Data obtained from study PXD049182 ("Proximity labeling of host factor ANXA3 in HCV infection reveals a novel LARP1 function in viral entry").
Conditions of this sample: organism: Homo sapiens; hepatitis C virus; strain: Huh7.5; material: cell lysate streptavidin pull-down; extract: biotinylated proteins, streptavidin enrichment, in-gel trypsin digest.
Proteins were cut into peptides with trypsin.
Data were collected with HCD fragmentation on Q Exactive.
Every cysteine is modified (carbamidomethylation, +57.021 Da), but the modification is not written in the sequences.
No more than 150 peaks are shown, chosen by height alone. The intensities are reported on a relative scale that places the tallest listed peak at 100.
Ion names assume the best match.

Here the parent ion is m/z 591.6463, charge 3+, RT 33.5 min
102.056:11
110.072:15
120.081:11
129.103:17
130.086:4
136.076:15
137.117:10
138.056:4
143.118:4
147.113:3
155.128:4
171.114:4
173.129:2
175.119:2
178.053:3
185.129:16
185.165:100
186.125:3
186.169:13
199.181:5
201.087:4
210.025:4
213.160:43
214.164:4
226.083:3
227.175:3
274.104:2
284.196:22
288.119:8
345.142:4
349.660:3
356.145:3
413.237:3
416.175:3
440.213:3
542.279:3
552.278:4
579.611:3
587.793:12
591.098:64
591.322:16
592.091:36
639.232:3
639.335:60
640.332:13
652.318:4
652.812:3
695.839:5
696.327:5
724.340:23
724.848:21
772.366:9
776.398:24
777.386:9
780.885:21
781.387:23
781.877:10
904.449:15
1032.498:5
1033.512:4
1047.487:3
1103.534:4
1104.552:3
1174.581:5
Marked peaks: Imm-E at 102.06 | Imm-H at 110.07 | LG-CO internal at 143.12 | LG internal at 171.11 | y(1) at 185.13 | a(2) at 185.17 | a(2) isotope at 186.17 | IL-CO internal at 199.18 | EA internal at 201.09 | b(2) at 213.16 | b(2) isotope at 214.16 | IL internal at 227.18 | GSE internal at 274.10 | y(2) at 284.20 | SEA internal at 288.12 | GSEA internal at 345.14 | PEE internal at 356.15 | y(3) at 413.24 | y(4) at 542.28 | y(9)²⁺ at 552.28 | y(10)²⁺ at 587.79 | y(5) at 639.34 | y(5) isotope at 640.33 | y(11)²⁺ at 652.32 | y(12)²⁺ at 695.84 | y(13)²⁺ at 724.34 | y(13)²⁺ isotope at 724.85 | y(14)-NH3²⁺ at 772.37 | y(6) at 776.40 | y(14)²⁺ at 780.89 | y(14)²⁺ isotope at 781.39 | y(7) at 904.45 | y(8) at 1032.50 | y(9) at 1103.53 | y(10) at 1174.58
Call: VILGSEAAQQHPEEVR[Label:13C(6)15N(4)]
Conf.: very high
Elemental formula: C69[13C]6H123N19[15N]4O26 | Error: +4.4 ppm | Share of listed intensity explained: 67% | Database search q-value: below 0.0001 | Protein match: Dipeptidyl peptidase 3 (DPP3, Q9NY33) | Location: 126-141